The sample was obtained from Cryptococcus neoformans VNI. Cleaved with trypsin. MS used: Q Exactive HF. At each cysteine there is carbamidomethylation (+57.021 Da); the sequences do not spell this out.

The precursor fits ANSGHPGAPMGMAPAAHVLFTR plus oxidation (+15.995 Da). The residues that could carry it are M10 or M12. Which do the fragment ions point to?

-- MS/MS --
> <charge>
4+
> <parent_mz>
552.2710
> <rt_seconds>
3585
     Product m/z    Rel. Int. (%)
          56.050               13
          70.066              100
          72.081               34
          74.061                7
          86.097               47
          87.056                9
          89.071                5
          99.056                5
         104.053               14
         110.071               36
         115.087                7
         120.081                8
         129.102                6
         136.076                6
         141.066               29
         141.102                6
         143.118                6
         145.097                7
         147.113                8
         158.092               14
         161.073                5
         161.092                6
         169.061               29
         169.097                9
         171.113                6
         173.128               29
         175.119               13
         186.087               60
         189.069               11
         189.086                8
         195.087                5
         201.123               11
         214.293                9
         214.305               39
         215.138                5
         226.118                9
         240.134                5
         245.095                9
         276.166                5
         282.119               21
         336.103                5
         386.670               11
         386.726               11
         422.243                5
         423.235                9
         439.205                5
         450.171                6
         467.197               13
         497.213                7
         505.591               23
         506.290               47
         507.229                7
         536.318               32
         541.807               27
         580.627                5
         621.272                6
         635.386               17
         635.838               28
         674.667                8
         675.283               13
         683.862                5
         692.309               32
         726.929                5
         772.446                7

The site is M10, that is, ANSGHPGAPM(+15.99)GMAPAAHVLFTR. What is seen for b11 2+ at 497.213 and y12 2+ at 635.838 fits M10 and does not fit M12.

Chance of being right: 0.98
Peak assignments:
ion	m/z
immonium P	70.066
immonium V	72.081
immonium T	74.061
immonium L/I	86.097
immonium N	87.056
immonium M	104.053
immonium H	110.071
immonium F	120.081
int AP-CO	141.102
a2	158.092
int GM-CO	161.073
b2-NH3	169.061
int AP	169.097
y1	175.119
b2	186.087
int GM	189.069
int GH	195.087
int PGA	226.118
int APA	240.134
int PM(+15.99)	245.095
y2	276.166
int SGH	282.119
int M(+15.99)GM	336.103
b9-NH3 2+	386.670
y6 2+	386.726
y7 2+	422.243
y3	423.235
a5	439.205
b5-NH3	450.171
b5	467.197
b11 2+	497.213
y14 3+	505.591
y9 2+	506.290
y4	536.318
y10 2+	541.807
y17 3+	580.627
b7	621.272
y5	635.386
y12 2+	635.838
b8-NH3	675.283
b8	692.309
y6	772.446